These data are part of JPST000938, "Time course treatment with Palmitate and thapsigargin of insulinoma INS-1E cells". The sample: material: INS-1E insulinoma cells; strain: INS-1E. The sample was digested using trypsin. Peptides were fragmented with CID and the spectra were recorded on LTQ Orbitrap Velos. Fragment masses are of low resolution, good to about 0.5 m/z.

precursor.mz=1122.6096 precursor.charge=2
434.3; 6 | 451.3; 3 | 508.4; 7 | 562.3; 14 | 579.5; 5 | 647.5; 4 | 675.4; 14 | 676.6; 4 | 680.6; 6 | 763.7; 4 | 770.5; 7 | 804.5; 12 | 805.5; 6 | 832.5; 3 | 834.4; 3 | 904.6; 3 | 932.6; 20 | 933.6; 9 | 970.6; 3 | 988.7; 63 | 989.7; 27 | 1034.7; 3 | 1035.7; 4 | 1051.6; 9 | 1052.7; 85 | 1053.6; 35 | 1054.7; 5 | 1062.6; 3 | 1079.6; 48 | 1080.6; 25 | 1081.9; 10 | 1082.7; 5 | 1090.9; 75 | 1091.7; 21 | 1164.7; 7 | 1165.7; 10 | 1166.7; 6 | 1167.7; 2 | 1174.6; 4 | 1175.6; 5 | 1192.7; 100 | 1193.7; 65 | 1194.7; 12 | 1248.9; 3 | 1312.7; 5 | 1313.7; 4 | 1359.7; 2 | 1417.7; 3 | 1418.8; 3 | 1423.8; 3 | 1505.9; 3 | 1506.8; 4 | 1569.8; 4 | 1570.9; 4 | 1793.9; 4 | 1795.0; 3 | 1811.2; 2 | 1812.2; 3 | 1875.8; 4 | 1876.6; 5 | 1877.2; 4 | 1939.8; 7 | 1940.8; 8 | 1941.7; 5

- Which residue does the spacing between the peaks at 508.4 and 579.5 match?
  The gap amounts to 71.1; the matching residue is alanine (A) at residue mass 71.0.

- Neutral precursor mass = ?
  (m/z − 1.00728) × 2 = 2243.205 Da.

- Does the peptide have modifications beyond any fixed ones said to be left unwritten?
  Yes. To be listed: an iTRAQ 8-plex tag on the N-terminus, oxidation on M10 and an iTRAQ 8-plex tag on K14.

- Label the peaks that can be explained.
  451.3 y1+ | 508.4 y2+ | 579.5 y3+ | 680.6 y4+ | 1052.7 y7+ | 1165.7 y8+ | 1312.7 y9+ | 1569.8 y11+ | 562.3 b2+ | 675.4 b3+ | 804.5 b4+ | 932.6 b5+ | 1079.6 b6+ | 1192.7 b7+ | 1417.7 b9+ | 1034.7 y7-H2O+ | 1035.7 y7-NH3+ | 1423.8 y10-NH3+ | 1062.6 b6-NH3+ | 1174.6 b7-H2O+ | 1175.6 b7-NH3+ | 647.5 a3+ | 904.6 a5+ | 1051.6 a6+ | 1164.7 a7+ | 676.6 b3+ isotope | 805.5 b4+ isotope | 933.6 b5+ isotope | 1053.6 y7+ isotope | 1080.6 b6+ isotope | 1166.7 y8+ isotope | 1193.7 b7+ isotope | 1313.7 y9+ isotope | 1418.8 b9+ isotope | 1570.9 y11+ isotope

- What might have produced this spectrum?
  [+304.2054]-EQIEQFIPQM[+15.9949]TAGK[+304.2054], probability 99%